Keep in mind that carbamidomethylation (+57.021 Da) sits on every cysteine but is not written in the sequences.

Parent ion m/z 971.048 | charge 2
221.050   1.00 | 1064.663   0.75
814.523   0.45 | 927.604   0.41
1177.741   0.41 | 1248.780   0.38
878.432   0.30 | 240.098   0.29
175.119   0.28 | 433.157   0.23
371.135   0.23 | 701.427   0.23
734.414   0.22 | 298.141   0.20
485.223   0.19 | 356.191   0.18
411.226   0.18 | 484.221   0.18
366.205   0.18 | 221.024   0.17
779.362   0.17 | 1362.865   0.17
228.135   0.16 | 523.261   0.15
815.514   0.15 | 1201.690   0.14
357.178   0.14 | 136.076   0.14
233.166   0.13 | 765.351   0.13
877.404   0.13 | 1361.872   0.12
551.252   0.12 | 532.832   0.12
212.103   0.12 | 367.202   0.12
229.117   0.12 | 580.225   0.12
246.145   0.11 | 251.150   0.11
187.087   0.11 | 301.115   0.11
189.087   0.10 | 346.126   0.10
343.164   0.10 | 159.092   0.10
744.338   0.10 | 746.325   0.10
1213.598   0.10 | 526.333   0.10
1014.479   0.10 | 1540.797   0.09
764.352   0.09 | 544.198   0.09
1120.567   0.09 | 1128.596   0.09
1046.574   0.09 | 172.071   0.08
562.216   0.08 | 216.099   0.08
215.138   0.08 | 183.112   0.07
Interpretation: STEDFLALHILTAQLIR - 0.99
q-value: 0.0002
Source protein: Rhoptry protein ROP5 (TGVEG_308090, V4Z6U4)
Position in protein: 359-375
Measured neutral mass: 1940.081 Da
Residues the ladder does not order: S1-T2, E3-D4, T12-Q14
Fragment assignments: 175.12 y1 | 189.09 b2 | 346.13 internal TED | 433.16 b4 | 532.83 y9^2 | 562.22 b5-H2O | 580.23 b5 | 701.43 y6 | 746.33 b7-H2O | 764.35 b7 | 814.52 y7 | 927.60 y8 | 1014.48 b9 | 1064.66 y9 | 1177.74 y10 | 1248.78 y11 | 1361.87 y12 | 1362.87 y12 isotope | 1540.80 b14

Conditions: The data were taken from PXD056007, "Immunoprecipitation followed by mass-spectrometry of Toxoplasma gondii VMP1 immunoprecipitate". Sample origin: Toxoplasma gondii RH. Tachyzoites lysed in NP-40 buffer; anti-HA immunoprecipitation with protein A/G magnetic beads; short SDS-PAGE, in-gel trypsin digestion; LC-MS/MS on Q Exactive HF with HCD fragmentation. The sample: strain: RH TIR1; material: tachyzoites grown in human foreskin fibroblasts; genotype: VMP1 auxin-inducible degron, HA-tagged; treatment: no auxin (IAA); time: 48 h post-infection; extract: anti-HA immunoprecipitate. The proteins were cleaved with trypsin. Fragment spectra were generated by HCD and measured on Q Exactive HF.